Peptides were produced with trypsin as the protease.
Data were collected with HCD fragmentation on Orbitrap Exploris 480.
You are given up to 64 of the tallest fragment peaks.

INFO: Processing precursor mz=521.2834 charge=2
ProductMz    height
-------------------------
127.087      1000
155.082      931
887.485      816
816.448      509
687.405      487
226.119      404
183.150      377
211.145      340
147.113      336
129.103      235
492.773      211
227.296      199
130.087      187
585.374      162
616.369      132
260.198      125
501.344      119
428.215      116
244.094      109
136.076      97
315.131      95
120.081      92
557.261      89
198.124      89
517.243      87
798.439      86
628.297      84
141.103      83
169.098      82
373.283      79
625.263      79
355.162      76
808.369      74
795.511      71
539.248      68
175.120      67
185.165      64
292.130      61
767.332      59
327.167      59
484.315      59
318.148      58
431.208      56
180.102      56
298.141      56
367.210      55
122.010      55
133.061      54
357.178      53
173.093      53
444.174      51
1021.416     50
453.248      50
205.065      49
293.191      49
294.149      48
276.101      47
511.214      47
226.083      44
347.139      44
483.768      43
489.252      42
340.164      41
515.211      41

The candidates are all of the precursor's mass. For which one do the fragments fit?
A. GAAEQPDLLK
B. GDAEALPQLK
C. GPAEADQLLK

C, which is GPAEADQLLK.

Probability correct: 99%
Interpreted peaks: 147.113 = y1, 260.198 = y2, 373.283 = y3, 501.344 = y4, 616.369 = y5, 687.405 = y6, 816.448 = y7, 887.485 = y8, 492.773 = y9²⁺, 155.082 = b2, 226.119 = b3, 355.162 = b4, 129.103 = y1-H2O, 130.087 = y1-NH3, 484.315 = y4-NH3, 798.439 = y7-H2O, 483.768 = y9-H2O²⁺, 127.087 = a2, 198.124 = a3, 327.167 = a4, 141.103 = int. PA-CO, 169.098 = int. PA, 244.094 = int. DQ, 298.141 = int. PAE, 315.131 = int. ADQ, 357.178 = int. DQL, 428.215 = int. ADQL, 444.174 = int. EADQ